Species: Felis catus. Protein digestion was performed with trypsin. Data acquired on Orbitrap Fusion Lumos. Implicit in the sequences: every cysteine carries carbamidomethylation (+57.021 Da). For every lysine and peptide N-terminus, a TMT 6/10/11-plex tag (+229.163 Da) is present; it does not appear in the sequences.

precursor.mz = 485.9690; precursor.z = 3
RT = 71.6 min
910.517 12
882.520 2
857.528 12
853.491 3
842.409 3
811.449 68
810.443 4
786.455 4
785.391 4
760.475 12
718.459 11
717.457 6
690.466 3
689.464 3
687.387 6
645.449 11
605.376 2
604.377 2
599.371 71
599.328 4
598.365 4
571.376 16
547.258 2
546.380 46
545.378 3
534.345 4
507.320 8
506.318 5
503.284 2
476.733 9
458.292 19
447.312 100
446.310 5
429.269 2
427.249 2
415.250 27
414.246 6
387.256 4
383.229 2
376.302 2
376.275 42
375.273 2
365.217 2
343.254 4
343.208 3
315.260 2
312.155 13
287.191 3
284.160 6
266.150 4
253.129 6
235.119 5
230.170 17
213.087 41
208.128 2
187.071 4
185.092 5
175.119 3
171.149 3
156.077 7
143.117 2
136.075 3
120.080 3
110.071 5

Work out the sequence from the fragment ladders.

The precursor at m/z 485.9690 with charge 3+ has a neutral mass of 1454.885 Da.

We read the y series from the C-terminus, starting from water plus a proton (19.018):
y1 376.275: +357.257 = K(+229.16)
y2 447.312: +71.037 = A
y3 546.380: +99.068 = V
y4 645.449: +99.069 = V
y5 760.475: +115.026 = D
y6 857.528: +97.053 = P
MH+ exceeds the last y ion by 598.36, corresponding to a gap, not read here

We read the b series from the N-terminus, starting from a proton (1.007):
b1 287.191: +286.184 = G with the terminal +229.16
b2 415.250: +128.059 = Q
b4 599.371: +184.121 = a gap that may be A + L/I (this step gives no order)
b6 811.449: +212.078 = a gap that may be D + P (this step gives no order)
b7 910.517: +99.068 = V
Step from the final b ion to the whole peptide (MH+ - H2O): 527.36 = a gap, not read here

Result: GQ[gap 184.121]PDVVAK, incomplete where a mass is shown.

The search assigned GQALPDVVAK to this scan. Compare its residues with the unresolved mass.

184.121 = AL (calculated 184.121)
Whole peptide: calculated 1454.886 Da, measured 1454.885.

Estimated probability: 99%
Annotated peaks: [(447.312, "y(2)"), (599.371, "b(4)"), (811.449, "b(6)"), (546.380, "y(3)"), (376.275, "y(1)"), (213.087, "int PD"), (415.250, "b(2)"), (458.292, "a(3)"), (230.170, "tag ion"), (571.376, "a(4)"), (312.155, "int PDV"), (760.475, "y(5)"), (857.528, "y(6)"), (910.517, "b(7)"), (645.449, "y(4)"), (185.092, "int PD-28"), (387.256, "a(2)"), (287.191, "b(1)"), (429.269, "y(6)^2"), (882.520, "a(7)")]